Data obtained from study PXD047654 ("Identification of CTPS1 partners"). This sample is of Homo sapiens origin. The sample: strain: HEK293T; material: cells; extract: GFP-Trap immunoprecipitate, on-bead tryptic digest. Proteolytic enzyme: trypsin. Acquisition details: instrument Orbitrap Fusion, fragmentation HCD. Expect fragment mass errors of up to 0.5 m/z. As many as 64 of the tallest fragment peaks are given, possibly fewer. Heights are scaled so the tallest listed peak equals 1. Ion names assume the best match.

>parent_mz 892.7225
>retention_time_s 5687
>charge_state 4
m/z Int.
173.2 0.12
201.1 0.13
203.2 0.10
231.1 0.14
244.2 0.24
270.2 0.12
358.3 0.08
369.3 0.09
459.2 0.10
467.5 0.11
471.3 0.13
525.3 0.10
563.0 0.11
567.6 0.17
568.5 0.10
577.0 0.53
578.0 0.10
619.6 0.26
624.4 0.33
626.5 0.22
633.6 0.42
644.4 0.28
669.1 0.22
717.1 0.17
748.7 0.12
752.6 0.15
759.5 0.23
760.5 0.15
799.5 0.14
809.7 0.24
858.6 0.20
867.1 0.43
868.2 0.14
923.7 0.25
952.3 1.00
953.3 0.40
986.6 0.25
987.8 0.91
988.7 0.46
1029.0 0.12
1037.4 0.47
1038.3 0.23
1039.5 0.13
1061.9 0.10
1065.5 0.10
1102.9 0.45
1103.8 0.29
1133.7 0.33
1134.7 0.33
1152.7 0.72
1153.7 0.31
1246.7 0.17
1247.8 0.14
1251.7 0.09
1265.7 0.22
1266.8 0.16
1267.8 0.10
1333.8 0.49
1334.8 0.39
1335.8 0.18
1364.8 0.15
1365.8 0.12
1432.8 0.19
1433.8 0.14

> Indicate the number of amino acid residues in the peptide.
34 amino acid residues.

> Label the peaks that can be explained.
952.3 y18++ | 987.8 y19++ | 577.0 b11++ | 1333.8 y12 | 1037.4 y20++ or b30+++ | 1102.9 y21++ | 867.1 y16++ | 633.6 b12++ | 1334.8 y12 13C | 1133.7 y10 | 644.4 y6 | 986.6 y9 | 923.7 y17++ | 809.7 y15++ | 244.2 y2 | 759.5 y7 | 626.5 y6-H2O | 1265.7 b12 | 858.6 y8 | 1432.8 y13 | 567.6 y10++ | 717.1 y13++ | 1246.7 y11 | 1266.8 b12 13C | 1364.8 b13 | 752.6 y14++ | 1247.8 y11 13C | 799.5 b7 | 1433.8 y13 13C | 201.1 b2 | 748.7 b14++ | 270.2 b3-H2O | 1365.8 b13 13C | 173.2 a2 | 459.2 y4 | 369.3 b4-H2O | 358.3 y3

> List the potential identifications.
1. ISSVQFHPGAQIVMVAGLDNAVSLFQVDGKTNPK (confidence 99%)

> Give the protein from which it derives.
U3 small nucleolar RNA-associated protein 18 homolog (UTP18, Q9Y5J1), residues 254 to 287.

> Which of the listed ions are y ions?
y2, y3, y4, y6, y7, y8, y9, y10, y11, y12, y13, y14, y15, y16, y17, y18, y19 and y21.

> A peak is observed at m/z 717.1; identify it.
m/z 717.1 is labelled y13++, which refers to the last 13 residues (VSLFQVDGKTNPK), charge 2+.